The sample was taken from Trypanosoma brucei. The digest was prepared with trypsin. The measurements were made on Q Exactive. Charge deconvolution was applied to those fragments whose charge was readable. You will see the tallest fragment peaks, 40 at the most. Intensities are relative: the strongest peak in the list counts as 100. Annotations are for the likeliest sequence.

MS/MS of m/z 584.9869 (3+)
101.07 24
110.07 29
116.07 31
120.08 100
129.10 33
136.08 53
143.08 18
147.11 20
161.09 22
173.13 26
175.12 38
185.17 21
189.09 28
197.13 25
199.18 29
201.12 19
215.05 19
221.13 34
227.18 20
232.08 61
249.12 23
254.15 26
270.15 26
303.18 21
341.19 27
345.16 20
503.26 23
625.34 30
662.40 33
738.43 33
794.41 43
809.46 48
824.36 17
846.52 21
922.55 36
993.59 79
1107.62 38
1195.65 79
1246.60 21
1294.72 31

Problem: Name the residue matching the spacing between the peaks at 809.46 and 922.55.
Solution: Peak-to-peak difference 113.09; matches leucine or isoleucine (L/I), residue mass 113.08.

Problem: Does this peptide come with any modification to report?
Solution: Yes, it has carbamidomethylation on C5.

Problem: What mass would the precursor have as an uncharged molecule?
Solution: That works out to 1751.939 Da: (m/z − 1.00728) × 3.

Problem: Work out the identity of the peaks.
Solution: 147.11 y1; 341.19 y3; 625.34 y6; 738.43 y7; 809.46 y8; 922.55 y9; 993.59 y10; 189.09 b2; 129.10 y1-H2O; 270.15 b3-H2O; 161.09 a2; 101.07 imm. Q; 110.07 imm. H

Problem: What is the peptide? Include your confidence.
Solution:
#1 STVAC[Carbamidomethyl]QLALALANVHGK	secure, 99%

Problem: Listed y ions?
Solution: y1, y3, y6, y7, y8, y9 and y10.

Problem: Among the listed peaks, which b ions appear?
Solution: b2.

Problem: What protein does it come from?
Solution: Cytosolic Fe-S cluster assembly factor NUBP2 homolog (Tb07.27M11.840, Q57WQ0), residues 24 to 40.

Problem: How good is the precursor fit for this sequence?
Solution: Referenced to the computed m/z of 584.9857, the error is +2.1 ppm.